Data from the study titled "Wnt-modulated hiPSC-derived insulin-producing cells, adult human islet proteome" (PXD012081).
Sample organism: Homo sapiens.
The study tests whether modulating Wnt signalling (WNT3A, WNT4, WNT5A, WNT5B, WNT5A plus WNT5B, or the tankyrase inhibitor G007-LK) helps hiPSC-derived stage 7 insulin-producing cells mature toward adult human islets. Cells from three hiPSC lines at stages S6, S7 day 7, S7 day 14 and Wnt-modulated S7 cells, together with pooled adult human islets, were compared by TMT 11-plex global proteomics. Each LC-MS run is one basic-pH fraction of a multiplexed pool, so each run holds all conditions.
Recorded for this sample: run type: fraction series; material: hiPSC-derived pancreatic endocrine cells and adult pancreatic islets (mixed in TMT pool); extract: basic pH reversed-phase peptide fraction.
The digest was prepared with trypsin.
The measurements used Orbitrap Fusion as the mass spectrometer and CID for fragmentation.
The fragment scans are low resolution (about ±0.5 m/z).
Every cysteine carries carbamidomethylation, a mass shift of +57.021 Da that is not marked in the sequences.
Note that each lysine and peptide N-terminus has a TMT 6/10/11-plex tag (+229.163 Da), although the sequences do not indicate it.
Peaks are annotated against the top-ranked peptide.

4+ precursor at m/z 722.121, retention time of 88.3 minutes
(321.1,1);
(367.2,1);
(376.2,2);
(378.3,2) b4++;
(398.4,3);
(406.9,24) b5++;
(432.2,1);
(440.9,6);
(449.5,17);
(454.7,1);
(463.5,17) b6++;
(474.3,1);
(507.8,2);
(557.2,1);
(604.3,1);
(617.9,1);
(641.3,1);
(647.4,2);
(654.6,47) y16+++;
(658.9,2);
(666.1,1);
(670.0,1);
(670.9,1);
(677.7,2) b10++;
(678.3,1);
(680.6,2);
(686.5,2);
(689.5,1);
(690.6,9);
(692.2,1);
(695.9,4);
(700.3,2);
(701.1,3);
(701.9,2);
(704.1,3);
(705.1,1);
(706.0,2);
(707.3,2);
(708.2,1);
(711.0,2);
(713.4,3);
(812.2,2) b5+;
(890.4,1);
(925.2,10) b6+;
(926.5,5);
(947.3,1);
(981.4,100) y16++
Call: HCNNGIPEDSKVEGPAFTDAIR
Certainty: 90%
Also possible: nothing close
Calculated mass: 2884.4543 Da
Explained intensity: 68%
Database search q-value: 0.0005
From protein: Protein Niban 2 (NIBAN2, Q96TA1)
Residues: 193-214
Precursor neutral mass: 2884.455 Da